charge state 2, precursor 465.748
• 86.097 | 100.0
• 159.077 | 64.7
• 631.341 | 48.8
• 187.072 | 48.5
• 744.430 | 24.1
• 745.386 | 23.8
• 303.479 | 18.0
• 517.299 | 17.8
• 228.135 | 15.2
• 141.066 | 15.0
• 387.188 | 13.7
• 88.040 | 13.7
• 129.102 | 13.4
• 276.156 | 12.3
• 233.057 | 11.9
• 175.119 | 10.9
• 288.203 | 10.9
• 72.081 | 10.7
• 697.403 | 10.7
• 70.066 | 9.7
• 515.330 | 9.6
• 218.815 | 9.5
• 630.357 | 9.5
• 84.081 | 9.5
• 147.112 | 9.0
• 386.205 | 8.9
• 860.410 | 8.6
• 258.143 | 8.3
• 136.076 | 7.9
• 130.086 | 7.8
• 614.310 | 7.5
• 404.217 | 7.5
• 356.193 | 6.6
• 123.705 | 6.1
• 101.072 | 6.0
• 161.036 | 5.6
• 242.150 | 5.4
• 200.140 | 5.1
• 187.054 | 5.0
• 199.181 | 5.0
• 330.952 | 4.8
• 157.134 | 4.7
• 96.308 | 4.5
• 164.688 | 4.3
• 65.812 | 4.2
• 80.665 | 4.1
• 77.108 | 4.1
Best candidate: DALNLQEK
Posterior probability: 99%
Mods: none; Calculated mass: 929.4818 Da; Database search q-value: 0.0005; Observed mass: 929.481 Da
Peak labels: imm. L/I 86.10, a2 159.08, y5 631.34, b2 187.07, y6 744.43, y4 517.30, internal LN 228.14, y3-NH3 387.19, a1 88.04, y1-H2O 129.10, y2 276.16, imm. K-NH3 84.08, y1 147.11, y3-H2O 386.21, y2-H2O 258.14, y1-NH3 130.09, y5-NH3 614.31, y3 404.22, internal NLQ 356.19, imm. Q 101.07, internal LQ 242.15, internal LN-CO 200.14
Another precursor seems to contribute: ADDDNLLR/2 at m/z 466.23, with y1 175.12, y2 288.20, y4 515.33, y5 630.36, y6 745.39, y7 860.41

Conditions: The sample was obtained from Drosophila melanogaster. Conditions of this sample: material: cultured cells; medium: Schneider's Drosophila medium; time: 48 h. Enzyme: trypsin. The measurements used Q Exactive HF as the mass spectrometer and HCD for fragmentation.